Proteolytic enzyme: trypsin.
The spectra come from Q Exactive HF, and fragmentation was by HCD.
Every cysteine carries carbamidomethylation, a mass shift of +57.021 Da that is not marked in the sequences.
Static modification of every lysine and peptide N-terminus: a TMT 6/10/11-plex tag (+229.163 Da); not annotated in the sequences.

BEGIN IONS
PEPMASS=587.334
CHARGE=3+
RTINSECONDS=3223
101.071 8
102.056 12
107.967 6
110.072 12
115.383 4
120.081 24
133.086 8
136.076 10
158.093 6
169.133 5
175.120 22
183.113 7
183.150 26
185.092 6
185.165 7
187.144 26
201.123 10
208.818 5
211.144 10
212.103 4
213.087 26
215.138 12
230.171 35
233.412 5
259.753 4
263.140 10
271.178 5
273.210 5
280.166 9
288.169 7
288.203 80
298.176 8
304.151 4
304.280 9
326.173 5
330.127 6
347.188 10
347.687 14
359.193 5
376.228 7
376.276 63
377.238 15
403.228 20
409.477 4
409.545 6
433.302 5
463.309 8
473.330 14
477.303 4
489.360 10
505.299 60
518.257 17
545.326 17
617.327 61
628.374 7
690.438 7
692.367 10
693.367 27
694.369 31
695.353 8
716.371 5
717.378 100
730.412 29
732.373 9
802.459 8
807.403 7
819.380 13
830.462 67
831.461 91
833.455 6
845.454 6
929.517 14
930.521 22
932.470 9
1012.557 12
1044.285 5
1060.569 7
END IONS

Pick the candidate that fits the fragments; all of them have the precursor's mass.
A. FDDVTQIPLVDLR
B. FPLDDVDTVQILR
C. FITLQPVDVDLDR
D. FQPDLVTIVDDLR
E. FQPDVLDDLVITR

The answer is D. Matched b and y ions: 6 for A, 4 for B, 6 for C, 14 for D and 7 for E.

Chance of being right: 0.99
Labelled peaks: 717.378 b4, 831.461 y7, 288.203 y2, 830.462 b5, 617.327 y5, 505.299 b2, 230.171 intact tag, 730.412 y6, 213.087 int. PD, 187.144 int. TI-CO, 120.081 F immonium, 930.521 y8, 175.120 y1, 403.228 y3, 518.257 y4, 377.238 b1, 929.517 b6, 215.138 int. TI, 1012.557 b7-H2O, 201.123 int. VT, 692.367 y12++, 101.071 Q immonium, 183.113 int. VT-H2O, 330.127 int. VDD, 158.093 y1-NH3, 185.092 int. PD-CO, 326.173 int. PDL, 271.178 y2-NH3, 477.303 a2